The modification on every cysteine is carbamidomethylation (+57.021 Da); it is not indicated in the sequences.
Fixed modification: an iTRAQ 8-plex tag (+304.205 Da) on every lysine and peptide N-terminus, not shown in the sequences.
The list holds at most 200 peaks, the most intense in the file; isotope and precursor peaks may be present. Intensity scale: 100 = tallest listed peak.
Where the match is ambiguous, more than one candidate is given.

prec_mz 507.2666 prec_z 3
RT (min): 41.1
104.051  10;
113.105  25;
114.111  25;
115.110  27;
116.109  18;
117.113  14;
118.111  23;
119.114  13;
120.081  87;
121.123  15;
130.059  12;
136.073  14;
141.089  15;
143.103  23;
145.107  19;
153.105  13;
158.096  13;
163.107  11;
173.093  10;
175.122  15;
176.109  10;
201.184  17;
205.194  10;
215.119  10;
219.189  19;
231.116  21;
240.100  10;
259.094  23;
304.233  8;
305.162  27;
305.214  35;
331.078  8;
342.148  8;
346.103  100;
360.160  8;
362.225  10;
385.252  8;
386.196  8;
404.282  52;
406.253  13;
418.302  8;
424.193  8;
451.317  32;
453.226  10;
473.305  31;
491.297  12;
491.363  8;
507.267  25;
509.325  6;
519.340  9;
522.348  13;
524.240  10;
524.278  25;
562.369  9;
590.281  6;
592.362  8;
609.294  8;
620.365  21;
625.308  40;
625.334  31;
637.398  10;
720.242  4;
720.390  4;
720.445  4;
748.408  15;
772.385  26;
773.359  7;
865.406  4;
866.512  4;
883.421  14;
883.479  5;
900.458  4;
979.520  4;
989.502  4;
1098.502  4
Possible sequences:
- VSEQFTAMFR 0.99
Modified residues: only the fixed ones
Molecular formula: C61[13C]7H106N17[15N]O19S
Calculated monoisotopic mass: 1518.7808 Da
Precursor mass error: -1.8 ppm
Explained intensity: 40%
Backbone bonds with an ion: 6 of 9
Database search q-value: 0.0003
Order not shown by the fragments: S2-E3, T6-A7, M8-F9
Assigned peaks:
mz,ion
175.12,y1
453.23,y3
625.31,y5
772.39,y6
900.46,y7
404.28,b1
620.37,b3
748.41,b4
158.10,y1-NH3
305.16,y2-NH3
883.42,y7-NH3
1098.50,y9-H2O
473.31,b2-H2O
979.52,b6-NH3
592.36,a3
507.27,precursor+++
104.05,Imm-M
305.21,whole tag
113.11,reporter
114.11,reporter
115.11,reporter
116.11,reporter
117.11,reporter
118.11,reporter
119.11,reporter

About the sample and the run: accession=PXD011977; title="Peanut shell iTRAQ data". The sample is from Arachis hypogaea. Experimental condition: run type: fraction series; material: shell; extract: high-pH reversed-phase peptide fraction; itraq channels: mixed treatment conditions. The proteins were cleaved with trypsin. Data acquired on TripleTOF 5600.